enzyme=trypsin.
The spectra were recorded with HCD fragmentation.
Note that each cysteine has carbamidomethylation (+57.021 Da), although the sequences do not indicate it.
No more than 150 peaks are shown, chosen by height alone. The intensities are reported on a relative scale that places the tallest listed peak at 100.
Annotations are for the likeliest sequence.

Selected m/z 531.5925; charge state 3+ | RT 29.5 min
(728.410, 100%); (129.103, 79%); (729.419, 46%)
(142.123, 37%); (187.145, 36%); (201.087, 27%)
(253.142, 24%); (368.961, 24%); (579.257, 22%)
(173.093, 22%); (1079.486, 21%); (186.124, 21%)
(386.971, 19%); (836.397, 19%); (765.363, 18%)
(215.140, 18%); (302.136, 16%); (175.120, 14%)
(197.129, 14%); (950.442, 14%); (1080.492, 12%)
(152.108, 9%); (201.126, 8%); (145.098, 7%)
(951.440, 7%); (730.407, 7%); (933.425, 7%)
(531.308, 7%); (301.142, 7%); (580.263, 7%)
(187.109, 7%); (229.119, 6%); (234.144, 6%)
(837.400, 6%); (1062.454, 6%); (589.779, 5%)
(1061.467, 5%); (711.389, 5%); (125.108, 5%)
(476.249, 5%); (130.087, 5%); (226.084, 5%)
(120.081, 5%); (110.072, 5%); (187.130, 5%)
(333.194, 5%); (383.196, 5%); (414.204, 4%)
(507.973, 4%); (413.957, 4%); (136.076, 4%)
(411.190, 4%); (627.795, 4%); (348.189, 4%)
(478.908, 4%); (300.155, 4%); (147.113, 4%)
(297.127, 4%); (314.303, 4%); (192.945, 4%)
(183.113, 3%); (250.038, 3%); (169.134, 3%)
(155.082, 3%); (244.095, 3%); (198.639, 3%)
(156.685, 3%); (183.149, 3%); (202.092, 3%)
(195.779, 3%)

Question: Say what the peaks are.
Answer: 129.103 [y1-H2O]; 130.087 [y1-NH3]; 147.113 [y1]; 187.145 [a2]; 197.129 [b2-H2O]; 215.140 [b2]; 234.144 [y2]; 300.155 [int AEV]; 302.136 [int TAE]; 348.189 [y3]; 589.779 [y10(2+)]; 765.363 [y6]; 836.397 [y7]; 837.400 [y7+i]; 933.425 [y8-NH3]; 950.442 [y8]; 951.440 [y8+i]; 1061.467 [y9-H2O]; 1062.454 [y9-NH3]; 1079.486 [y9]; 1080.492 [y9+i]

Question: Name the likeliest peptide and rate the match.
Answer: LTAEVENAKCQ(+0.98)NSK - very likely, 90%; alternatively LTAEVENAKCQN(+0.98)SK - long shot, 10%
The site of the modification is ambiguous.

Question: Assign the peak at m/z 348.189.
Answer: It is y3 at m/z 348.189: the last 3 residues (NSK), charge 1+.

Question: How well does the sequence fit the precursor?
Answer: Calculation gives m/z 531.5910, hence an error of +2.8 ppm.

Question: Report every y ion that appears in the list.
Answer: y1, y2, y3, y6, y7, y8, y9 and y10.

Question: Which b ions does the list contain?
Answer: b2.